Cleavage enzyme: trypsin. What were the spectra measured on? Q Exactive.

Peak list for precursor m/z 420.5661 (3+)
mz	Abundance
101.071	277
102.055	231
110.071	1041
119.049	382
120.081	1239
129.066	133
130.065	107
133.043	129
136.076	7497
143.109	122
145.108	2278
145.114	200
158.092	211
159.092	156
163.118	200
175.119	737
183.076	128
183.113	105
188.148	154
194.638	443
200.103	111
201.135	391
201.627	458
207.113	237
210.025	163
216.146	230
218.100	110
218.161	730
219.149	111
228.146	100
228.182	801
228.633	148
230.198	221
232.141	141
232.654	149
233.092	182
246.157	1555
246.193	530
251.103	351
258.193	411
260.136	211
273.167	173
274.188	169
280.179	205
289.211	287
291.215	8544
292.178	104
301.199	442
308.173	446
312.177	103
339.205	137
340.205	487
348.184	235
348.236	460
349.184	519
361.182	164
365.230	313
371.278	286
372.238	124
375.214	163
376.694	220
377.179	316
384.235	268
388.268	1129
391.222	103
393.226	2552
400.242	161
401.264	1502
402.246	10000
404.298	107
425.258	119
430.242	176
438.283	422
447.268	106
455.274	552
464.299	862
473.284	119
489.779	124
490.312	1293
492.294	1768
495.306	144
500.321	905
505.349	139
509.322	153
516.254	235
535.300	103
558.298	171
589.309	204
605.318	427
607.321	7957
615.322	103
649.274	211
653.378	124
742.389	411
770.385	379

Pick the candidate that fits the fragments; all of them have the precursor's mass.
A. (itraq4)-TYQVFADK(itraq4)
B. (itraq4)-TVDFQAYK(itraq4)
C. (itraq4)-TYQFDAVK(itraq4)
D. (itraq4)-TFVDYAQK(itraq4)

Result: D, (itraq4)-TFVDYAQK(itraq4).

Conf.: 98%
Identified fragments:
imm Q 101.071
imm F 120.081
imm Y 136.076
whole tag 145.108
int. AQ 200.103
y2-NH3^2 201.627
a1 218.161
b1 246.157
y1-NH3 274.188
y1 291.215
a2 365.230
b2-H2O 375.214
b2 393.226
y2-H2O 401.264
y2-NH3 402.246
a3 464.299
y3-NH3 473.284
y3 490.312
b3 492.294
b4-H2O 589.309
b4 607.321
y4 653.378
a5 742.389
b5 770.385